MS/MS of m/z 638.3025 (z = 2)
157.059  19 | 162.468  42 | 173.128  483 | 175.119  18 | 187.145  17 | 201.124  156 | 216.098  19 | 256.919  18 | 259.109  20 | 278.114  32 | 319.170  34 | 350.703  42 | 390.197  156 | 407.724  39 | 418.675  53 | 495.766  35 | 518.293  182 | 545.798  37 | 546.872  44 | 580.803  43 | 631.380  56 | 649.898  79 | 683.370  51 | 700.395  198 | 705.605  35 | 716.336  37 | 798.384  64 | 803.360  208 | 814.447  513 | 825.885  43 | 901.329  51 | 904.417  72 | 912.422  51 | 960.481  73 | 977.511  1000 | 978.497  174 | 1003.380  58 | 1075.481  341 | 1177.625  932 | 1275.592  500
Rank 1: SLYNS[Phospho]IKNEK, 99%
Elemental formula: C52H87N14O21P
Calculated monoisotopic mass: 1274.5908 Da
Error: -0.3 ppm
Bonds covered: 6 of 9
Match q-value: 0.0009
Order taken from the database: S1-L2, N8-K10
Fragment ions: 390.197: y3, 518.293: y4, 631.380: y5, 798.384: y6, 912.422: y7, 1075.481: y8, 201.124: b2, 700.395: y6-H3PO4, 350.703: y6-H3PO4²⁺, 814.447: y7-H3PO4, 407.724: y7-H3PO4²⁺, 977.511: y8-H3PO4, 545.798: y9-H3PO4²⁺, 173.128: a2, 278.114: YN internal

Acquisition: This sample is of Carassius carassius origin. Conditions of this sample: material: brain; extract: phosphopeptides (TiO2 enrichment). Protease for the digest: trypsin. The mass spectrometer used for acquisition was Q Exactive.